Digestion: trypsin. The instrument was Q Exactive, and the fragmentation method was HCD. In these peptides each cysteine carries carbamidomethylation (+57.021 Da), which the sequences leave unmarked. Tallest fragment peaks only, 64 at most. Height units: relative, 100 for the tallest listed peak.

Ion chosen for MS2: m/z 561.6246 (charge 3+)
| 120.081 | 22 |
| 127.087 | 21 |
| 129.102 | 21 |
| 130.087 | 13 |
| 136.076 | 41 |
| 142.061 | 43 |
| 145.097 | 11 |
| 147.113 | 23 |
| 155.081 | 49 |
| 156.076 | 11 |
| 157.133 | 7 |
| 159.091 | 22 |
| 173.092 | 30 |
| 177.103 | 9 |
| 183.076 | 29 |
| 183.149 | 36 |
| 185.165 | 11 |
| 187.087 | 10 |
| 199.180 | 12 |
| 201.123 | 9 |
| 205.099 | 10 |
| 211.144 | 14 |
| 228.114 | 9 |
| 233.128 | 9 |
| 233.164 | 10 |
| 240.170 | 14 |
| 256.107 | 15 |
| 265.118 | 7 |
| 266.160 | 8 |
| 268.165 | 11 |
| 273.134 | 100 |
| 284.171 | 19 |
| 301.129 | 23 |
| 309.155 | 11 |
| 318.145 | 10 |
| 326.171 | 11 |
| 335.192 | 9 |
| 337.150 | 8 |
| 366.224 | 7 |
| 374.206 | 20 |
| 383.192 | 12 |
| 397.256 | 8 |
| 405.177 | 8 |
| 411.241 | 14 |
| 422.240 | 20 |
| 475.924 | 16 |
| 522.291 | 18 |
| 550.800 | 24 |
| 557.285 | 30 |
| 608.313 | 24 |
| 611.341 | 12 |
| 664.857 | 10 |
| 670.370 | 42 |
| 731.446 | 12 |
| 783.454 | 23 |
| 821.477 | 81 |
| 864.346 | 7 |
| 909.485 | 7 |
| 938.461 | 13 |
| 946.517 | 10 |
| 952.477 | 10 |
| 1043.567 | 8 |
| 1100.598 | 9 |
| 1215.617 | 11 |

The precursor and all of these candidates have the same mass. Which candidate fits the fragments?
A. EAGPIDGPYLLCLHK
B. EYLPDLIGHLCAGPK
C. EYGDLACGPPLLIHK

A; EAGPIDGPYLLCLHK. b and y ions matched in the spectrum: 14 for A, 1 for B and 3 for C.

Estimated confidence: 0.99
Fragment assignments: [(129.102, "y_1-18"), (130.087, "y_1-17"), (136.076, "immonium Y"), (147.113, "y_1"), (173.092, "a_2"), (183.076, "b_2-18"), (266.160, "y_2-18"), (268.165, "GPI internal"), (284.171, "y_2"), (318.145, "GPY internal"), (326.171, "PID internal"), (337.150, "b_4-18"), (374.206, "PYL internal"), (383.192, "GPID internal"), (397.256, "y_3"), (475.924, "y_12^3"), (522.291, "y_8^2"), (550.800, "y_9^2"), (557.285, "y_4"), (608.313, "y_10^2"), (664.857, "y_11^2"), (670.370, "y_5"), (783.454, "y_6"), (946.517, "y_7"), (1043.567, "y_8"), (1100.598, "y_9"), (1215.617, "y_10")]